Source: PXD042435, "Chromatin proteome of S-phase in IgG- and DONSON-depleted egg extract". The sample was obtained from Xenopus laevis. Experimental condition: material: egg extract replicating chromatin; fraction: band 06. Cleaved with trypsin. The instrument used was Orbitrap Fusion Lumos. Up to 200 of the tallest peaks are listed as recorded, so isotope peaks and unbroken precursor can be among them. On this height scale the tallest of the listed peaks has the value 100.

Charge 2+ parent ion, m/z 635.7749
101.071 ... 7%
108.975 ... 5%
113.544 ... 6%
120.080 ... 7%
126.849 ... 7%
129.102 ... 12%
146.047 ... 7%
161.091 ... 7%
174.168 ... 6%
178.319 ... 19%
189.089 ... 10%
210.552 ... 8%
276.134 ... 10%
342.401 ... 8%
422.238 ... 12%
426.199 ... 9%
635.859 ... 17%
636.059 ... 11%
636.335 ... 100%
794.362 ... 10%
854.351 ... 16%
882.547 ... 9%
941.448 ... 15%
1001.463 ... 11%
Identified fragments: 854.351 y7, 189.089 b2 +ST, 129.102 y1-H2O, 161.091 a2, 120.080 imm(F)
Peptide: STDISEDFNDK, 0.60
Measured neutral mass: 1269.535 Da